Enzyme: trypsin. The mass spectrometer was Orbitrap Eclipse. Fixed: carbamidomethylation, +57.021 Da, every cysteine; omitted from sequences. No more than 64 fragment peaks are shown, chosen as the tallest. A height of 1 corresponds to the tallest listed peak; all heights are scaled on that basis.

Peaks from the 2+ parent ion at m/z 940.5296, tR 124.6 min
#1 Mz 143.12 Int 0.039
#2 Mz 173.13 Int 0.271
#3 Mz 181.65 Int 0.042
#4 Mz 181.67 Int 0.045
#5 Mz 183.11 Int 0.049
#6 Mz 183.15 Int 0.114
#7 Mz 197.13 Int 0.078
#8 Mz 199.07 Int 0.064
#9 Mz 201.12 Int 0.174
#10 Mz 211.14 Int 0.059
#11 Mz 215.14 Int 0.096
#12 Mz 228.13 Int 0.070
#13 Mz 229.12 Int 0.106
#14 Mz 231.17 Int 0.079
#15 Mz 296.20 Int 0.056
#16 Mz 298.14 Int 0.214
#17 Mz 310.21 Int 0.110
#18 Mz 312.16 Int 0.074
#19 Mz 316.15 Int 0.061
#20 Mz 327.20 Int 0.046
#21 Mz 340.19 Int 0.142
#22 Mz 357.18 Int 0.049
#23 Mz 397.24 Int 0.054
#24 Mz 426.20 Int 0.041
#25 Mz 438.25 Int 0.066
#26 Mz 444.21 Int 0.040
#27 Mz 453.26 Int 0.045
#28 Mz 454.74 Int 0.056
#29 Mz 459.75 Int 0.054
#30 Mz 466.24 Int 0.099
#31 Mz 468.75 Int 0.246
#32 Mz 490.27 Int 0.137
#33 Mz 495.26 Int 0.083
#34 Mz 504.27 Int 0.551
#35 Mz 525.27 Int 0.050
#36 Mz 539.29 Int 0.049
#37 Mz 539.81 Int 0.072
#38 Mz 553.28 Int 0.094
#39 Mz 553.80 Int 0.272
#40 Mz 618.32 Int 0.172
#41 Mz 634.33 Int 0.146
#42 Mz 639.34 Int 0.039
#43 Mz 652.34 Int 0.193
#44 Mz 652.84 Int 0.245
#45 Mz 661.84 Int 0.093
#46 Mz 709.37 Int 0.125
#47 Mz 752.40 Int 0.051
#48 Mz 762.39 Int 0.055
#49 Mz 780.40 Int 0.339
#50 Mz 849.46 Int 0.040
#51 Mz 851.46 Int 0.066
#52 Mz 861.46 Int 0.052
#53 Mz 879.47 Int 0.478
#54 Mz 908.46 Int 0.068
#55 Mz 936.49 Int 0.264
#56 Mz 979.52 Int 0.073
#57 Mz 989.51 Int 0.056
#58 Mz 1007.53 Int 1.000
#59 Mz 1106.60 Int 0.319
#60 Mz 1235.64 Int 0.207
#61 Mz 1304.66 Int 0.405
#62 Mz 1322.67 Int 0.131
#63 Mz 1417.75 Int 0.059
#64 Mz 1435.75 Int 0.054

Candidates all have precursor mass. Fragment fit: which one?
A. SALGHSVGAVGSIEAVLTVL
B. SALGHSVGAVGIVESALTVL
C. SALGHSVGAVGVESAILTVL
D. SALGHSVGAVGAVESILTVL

D, peptide SALGHSVGAVGAVESILTVL. Matching b and y ions: 10 for A, 11 for B, 12 for C and 18 for D.

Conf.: almost certain, 98%
Annotation: 173.13 (internal SI-CO) | 183.11 (internal SI-H2O) | 197.13 (internal LT-H2O) | 201.12 (internal SI) | 215.14 (internal LT) | 228.13 (internal VGA) | 229.12 (internal VE) | 231.17 (y2) | 298.14 (internal VES-H2O) | 316.15 (internal VES) | 327.20 (internal VGAV) | 357.18 (internal GAVE) | 438.25 (a5) | 459.75 (b11-H2O++) | 466.24 (b5) | 468.75 (b11++) | 495.26 (b12-H2O++) | 504.27 (b12++) | 553.28 (b6) | 553.80 (b13++) | 618.32 (b14++) | 634.33 (b7-H2O) | 652.34 (b7) | 652.84 (b15-H2O++) | 661.84 (b15++) | 709.37 (b8) | 752.40 (a9) | 762.39 (b9-H2O) | 780.40 (b9) | 861.46 (b10-H2O) | 879.47 (b10) | 936.49 (b11) | 989.51 (b12-H2O) | 1007.53 (b12) | 1106.60 (b13) | 1235.64 (b14) | 1304.66 (b15-H2O) | 1322.67 (b15) | 1417.75 (b16-H2O) | 1435.75 (b16)